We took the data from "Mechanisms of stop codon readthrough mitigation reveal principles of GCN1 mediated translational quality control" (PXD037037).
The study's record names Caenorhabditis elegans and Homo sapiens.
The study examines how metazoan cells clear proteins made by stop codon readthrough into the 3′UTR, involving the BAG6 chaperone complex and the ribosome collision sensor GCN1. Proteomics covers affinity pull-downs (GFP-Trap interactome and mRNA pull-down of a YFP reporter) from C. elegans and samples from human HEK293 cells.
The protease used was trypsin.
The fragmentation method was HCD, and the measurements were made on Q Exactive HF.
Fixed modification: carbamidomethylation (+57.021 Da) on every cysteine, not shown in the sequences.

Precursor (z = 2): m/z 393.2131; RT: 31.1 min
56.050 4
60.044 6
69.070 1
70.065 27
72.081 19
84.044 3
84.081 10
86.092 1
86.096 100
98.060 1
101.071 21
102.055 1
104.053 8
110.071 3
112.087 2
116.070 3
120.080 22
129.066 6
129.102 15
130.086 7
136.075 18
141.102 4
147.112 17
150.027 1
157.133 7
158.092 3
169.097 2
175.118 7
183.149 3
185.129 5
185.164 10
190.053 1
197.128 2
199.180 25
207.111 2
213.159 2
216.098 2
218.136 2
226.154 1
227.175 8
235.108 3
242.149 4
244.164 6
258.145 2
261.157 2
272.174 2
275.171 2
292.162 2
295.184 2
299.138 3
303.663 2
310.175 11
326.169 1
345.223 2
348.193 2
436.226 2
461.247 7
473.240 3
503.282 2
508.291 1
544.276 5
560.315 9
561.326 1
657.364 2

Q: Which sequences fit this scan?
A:
1. GALAYYK (prob. 0.99)

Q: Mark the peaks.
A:
84.081,imm. K-NH3
86.096,imm. L/I
101.071,a2
129.066,b2
129.102,y1-H2O
130.086,y1-NH3
136.075,imm. Y
147.112,y1
157.133,int. AL-CO
185.129,int. AL
207.111,int. AY-CO
235.108,int. AY
242.149,b3
310.175,y2
348.193,int. LAY
473.240,y3
544.276,y4
657.364,y5

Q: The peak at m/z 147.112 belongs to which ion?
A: That peak, m/z 147.112, is y1: the last residue (K), charge 1+.

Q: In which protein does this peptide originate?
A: RNA polymerase-associated protein CTR9 homolog (CTR9, Q6PD62, Homo sapiens), residues 181 to 187.